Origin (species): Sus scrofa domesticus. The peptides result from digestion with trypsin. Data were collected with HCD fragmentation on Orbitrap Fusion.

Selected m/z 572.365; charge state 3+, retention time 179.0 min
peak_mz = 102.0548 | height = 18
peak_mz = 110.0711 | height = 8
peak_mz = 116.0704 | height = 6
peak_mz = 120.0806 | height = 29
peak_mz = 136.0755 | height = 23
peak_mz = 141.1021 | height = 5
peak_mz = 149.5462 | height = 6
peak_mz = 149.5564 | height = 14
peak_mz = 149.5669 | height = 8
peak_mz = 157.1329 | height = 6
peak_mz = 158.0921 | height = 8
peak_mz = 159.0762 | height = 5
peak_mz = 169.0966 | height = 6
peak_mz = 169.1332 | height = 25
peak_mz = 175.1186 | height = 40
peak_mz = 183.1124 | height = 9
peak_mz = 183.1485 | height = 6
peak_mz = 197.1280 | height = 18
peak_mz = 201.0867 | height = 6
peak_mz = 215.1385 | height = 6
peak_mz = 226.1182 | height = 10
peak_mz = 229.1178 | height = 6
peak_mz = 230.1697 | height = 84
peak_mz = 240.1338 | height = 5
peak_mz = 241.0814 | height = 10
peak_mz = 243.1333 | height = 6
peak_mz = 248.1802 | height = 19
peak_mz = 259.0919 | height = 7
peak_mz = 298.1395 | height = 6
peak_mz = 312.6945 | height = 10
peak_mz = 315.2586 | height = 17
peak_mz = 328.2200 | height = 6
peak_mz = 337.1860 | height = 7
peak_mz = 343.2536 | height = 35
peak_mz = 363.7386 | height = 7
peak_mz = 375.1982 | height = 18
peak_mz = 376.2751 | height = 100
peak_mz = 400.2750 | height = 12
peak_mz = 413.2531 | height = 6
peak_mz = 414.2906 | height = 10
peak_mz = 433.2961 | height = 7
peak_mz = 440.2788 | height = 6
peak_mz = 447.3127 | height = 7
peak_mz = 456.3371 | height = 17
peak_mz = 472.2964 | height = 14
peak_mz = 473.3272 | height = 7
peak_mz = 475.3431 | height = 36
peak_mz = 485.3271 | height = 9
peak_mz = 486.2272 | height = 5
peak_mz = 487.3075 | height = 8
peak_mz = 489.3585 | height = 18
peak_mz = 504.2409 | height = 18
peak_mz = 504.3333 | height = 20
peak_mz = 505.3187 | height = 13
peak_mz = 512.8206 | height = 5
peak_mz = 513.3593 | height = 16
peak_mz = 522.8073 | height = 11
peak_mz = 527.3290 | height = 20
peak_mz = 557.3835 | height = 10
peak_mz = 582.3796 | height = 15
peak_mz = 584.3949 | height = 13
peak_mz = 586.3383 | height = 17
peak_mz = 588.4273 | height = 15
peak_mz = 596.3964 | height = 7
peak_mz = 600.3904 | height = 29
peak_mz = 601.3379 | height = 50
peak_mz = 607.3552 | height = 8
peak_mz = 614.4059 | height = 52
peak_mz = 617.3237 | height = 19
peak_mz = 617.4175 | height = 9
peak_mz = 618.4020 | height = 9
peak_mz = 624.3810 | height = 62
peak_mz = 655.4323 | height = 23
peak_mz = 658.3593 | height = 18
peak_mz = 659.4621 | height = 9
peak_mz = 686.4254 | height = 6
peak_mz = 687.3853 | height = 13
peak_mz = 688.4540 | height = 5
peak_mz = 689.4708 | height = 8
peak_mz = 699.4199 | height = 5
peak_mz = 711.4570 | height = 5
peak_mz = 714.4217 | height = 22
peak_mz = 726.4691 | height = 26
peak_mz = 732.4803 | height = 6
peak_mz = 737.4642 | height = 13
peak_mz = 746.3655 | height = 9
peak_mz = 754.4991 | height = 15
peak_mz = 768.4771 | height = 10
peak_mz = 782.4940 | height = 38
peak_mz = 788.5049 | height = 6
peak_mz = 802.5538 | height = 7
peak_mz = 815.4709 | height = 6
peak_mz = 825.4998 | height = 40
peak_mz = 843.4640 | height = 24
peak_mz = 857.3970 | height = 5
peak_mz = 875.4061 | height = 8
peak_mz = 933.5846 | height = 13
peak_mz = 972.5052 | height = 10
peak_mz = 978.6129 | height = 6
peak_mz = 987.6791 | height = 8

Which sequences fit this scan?
(tmt)-IITGPAPVLPPAALR - firm, 99%

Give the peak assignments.
y1	175.12
y5	527.33
y6	624.38
y6^2+	312.69
y7	737.46
y9	933.58
b1	343.25
b2	456.34
b3	557.38
b4	614.41
b5	711.46
b6	782.49
b8	978.61
y1-17	158.09
y4-17	413.25
y6-17	607.36
b4-18	596.40
a1	315.26
a6	754.50
int GPA	226.12
int PAA	240.13
int PPAA	337.19
whole tag	230.17
Apparently also in the isolation window: (tmt)-IEELEEEIEAER [z=3] - y3 375.20, b2 472.30, y4 504.24, b3 601.34, y5 617.32, b4 714.42, y6 746.37, b5 843.46, y7 875.41, b6 972.51